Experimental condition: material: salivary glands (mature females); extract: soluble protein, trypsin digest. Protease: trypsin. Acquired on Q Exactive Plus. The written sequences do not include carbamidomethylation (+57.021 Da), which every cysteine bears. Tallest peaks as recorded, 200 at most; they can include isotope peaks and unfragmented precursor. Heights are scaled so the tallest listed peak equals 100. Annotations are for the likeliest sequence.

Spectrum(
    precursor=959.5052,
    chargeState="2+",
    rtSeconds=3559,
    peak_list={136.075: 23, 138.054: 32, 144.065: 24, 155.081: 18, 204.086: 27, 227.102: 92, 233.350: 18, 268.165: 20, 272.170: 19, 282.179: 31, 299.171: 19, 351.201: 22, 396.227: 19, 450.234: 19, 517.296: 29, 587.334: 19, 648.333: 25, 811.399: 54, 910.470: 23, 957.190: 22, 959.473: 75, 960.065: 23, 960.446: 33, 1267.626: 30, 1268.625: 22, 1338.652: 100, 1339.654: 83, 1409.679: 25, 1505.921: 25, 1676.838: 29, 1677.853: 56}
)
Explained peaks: 268.165 [int GPL], 282.179 [int PLA], 299.171 [b3], 396.227 [b4], 517.296 [y4], 811.399 [y6], 910.470 [y7], 1267.626 [y10], 1268.625 [y10 13C], 1338.652 [y11], 1339.654 [y11 13C], 1409.679 [y12], 1676.838 [y15], 1677.853 [y15 13C]
Best hit: LQGPLAAEEVVFM(+15.99)LEQK
Certainty: confident
Mods: oxidation on M13
Molecular formula: C86H140N20O27S
Error: +2.1 ppm
Matched intensity: 51%
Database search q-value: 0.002
Residues whose order the peaks leave open: L1-Q2, E8-V10, F12-M13, L14-K17